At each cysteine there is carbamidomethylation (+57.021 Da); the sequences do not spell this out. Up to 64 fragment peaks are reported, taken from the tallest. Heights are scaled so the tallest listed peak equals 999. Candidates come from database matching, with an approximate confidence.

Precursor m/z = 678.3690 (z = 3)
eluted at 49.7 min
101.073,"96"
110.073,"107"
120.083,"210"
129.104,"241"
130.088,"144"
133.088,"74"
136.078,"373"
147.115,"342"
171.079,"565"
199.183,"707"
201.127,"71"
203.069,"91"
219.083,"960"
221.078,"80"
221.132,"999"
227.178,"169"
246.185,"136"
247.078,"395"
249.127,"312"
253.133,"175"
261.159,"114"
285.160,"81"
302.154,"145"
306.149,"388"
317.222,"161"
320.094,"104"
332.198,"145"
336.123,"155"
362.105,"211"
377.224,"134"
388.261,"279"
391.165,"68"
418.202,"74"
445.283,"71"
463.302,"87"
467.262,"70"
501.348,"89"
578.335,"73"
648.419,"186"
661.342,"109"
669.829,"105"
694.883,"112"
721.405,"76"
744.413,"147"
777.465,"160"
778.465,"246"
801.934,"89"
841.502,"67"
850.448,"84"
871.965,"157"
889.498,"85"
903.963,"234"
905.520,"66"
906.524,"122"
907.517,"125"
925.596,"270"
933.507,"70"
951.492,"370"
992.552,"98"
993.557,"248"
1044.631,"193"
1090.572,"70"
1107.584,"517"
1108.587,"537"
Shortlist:
  IIGM[Oxidation]DVTDQPALDKLM[Oxidation]IK	0.90
Mods: oxidation on M4 and oxidation on M16
Formula: C88H153N21O29S2
Monoisotopic mass: 2032.0585 Da
Mass error: +13.1 ppm
Cleavages seen: 7 of 17
Labelled peaks:
101.073,"96" [immonium Q]
110.073,"107" [unassigned]
120.083,"210" [unassigned]
129.104,"241" [y1-H2O]
130.088,"144" [y1-NH3]
133.088,"74" [unassigned]
136.078,"373" [unassigned]
147.115,"342" [y1]
171.079,"565" [unassigned]
199.183,"707" [a2]
201.127,"71" [unassigned]
203.069,"91" [unassigned]
219.083,"960" [unassigned]
221.078,"80" [unassigned]
221.132,"999" [unassigned]
227.178,"169" [b2]
246.185,"136" [unassigned]
247.078,"395" [unassigned]
249.127,"312" [unassigned]
253.133,"175" [unassigned]
261.159,"114" [unassigned]
285.160,"81" [unassigned]
302.154,"145" [unassigned]
306.149,"388" [unassigned]
317.222,"161" [unassigned]
320.094,"104" [GM[Oxidation]D internal]
332.198,"145" [unassigned]
336.123,"155" [unassigned]
362.105,"211" [unassigned]
377.224,"134" [unassigned]
388.261,"279" [unassigned]
391.165,"68" [unassigned]
418.202,"74" [unassigned]
445.283,"71" [unassigned]
463.302,"87" [unassigned]
467.262,"70" [unassigned]
501.348,"89" [unassigned]
578.335,"73" [y10-NH3(2+)]
648.419,"186" [y5]
661.342,"109" [unassigned]
669.829,"105" [unassigned]
694.883,"112" [y12(2+)]
721.405,"76" [unassigned]
744.413,"147" [y13(2+)]
777.465,"160" [unassigned]
778.465,"246" [unassigned]
801.934,"89" [y14(2+)]
841.502,"67" [unassigned]
850.448,"84" [unassigned]
871.965,"157" [y16-CH4SO(2+)]
889.498,"85" [unassigned]
903.963,"234" [y16(2+)]
905.520,"66" [unassigned]
906.524,"122" [unassigned]
907.517,"125" [unassigned]
925.596,"270" [unassigned]
933.507,"70" [unassigned]
951.492,"370" [y17-H2O(2+)]
992.552,"98" [unassigned]
993.557,"248" [unassigned]
1044.631,"193" [y9]
1090.572,"70" [unassigned]
1107.584,"517" [unassigned]
1108.587,"537" [unassigned]
Likely also present: DMDSQEFIAAVK, 2+, precursor 677.33. Ions: 246.185: y2; 247.078: b2; 317.222: y3; 362.105: b3; 388.261: y4; 501.348: y5; 777.465: y7; 905.520: y8; 992.552: y9; 1107.584: y10

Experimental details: Sample details: material: bacterial cells; medium: meat simulation medium; time: exponential growth phase. Proteins were proteolysed with trypsin. The instrument was Q Exactive HF-X, and the fragmentation method was HCD.